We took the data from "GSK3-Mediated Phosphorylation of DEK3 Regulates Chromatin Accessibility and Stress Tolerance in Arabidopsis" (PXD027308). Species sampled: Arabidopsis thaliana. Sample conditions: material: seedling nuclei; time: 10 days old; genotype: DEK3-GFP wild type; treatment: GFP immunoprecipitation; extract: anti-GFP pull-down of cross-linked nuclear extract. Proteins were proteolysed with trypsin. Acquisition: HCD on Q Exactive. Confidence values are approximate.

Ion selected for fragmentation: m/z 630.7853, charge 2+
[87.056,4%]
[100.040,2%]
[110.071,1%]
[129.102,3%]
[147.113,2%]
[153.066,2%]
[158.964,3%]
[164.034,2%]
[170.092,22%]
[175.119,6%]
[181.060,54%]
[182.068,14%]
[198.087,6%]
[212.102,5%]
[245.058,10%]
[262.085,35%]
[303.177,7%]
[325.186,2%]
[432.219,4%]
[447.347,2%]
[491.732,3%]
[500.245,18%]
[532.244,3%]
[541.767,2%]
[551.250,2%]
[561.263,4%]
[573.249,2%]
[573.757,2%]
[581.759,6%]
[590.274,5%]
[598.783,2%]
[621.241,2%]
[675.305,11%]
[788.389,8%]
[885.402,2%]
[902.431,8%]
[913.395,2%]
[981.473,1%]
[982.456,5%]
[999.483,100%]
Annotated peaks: 175.119 y1, 303.177 y2, 432.219 y3, 561.263 y4, 675.305 y5, 788.389 y6, 902.431 y7, 999.483 y8, 500.245 y8++, 573.757 y9++, 262.085 b2, 885.402 y7-NH3, 981.473 y8-H2O, 982.456 y8-NH3, 491.732 y8-NH3++, 541.767 y9-CH4SO++, 198.087 b2-CH4SO, 245.058 b2-NH3, 87.056 a1, 598.783 parent-CH4SO++, 212.102 int PN, 325.186 int PNL
Best match: NM(+15.99)PNLNEEQR
ID confidence: confident
Mods: oxidation on M2
Chemical formula: C49H81N17O20S
Theoretical neutral mass: 1259.5564 Da
Intensity explained: 66%
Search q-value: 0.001
Source protein: Immunoglobulin G-binding protein A (spa, P38507)
Termini: one end was not made by the enzyme